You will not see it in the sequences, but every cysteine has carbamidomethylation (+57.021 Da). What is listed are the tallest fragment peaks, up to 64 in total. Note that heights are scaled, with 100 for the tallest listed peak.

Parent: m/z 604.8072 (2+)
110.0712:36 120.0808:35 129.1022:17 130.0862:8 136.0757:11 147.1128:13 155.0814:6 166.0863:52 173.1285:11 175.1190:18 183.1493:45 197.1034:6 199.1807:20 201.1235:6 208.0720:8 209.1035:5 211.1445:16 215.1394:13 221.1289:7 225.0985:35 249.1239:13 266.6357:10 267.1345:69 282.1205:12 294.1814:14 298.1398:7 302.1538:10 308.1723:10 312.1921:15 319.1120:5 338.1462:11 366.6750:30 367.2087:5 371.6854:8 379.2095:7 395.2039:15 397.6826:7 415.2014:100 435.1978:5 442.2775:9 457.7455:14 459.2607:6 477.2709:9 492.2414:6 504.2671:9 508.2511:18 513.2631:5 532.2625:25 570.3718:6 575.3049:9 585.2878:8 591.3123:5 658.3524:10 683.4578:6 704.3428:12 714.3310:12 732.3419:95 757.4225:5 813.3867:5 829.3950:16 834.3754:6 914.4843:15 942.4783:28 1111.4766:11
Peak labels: 110.0712 = imm H, 120.0808 = imm F, 166.0863 = y1, 183.1493 = internal PI-CO, 197.1034 = a2, 209.1035 = internal HA, 211.1445 = internal PI, 215.1394 = internal IT, 225.0985 = b2, 249.1239 = y2-H2O, 266.6357 = b5++, 267.1345 = y2, 282.1205 = b3, 294.1814 = internal PIT-H2O, 298.1398 = internal AEP, 302.1538 = b6++, 308.1723 = internal HGI, 312.1921 = internal PIT, 338.1462 = internal HAE, 366.6750 = b7++, 367.2087 = a4, 379.2095 = internal GIHA, 395.2039 = b4, 415.2014 = b8++, 435.1978 = internal HAEP, 459.2607 = y4-H2O, 477.2709 = y4, 504.2671 = a5, 513.2631 = b10-H2O++, 532.2625 = b5, 585.2878 = b6-H2O, 704.3428 = a7, 714.3310 = b7-H2O, 732.3419 = b7, 829.3950 = b8, 914.4843 = a9, 942.4783 = b9
Interpretation: SHGIHAEPITF
Conf.: 99%
Precursor mass error: +1.1 ppm
Matched intensity: 76%
Protein match: Adenylosuccinate lyase (GQ588_05365, A0A857DIE7)
Protein positions: 140-150
Precursor neutral mass: 1207.600 Da
Specificity: one end was not made by the enzyme
Order taken from the database: S1-H2

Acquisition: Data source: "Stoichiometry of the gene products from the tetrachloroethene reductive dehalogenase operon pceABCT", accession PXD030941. This sample is of Dehalobacter restrictus origin. The protease used was trypsin. MS2 spectra: HCD, acquired on Orbitrap Exploris 480.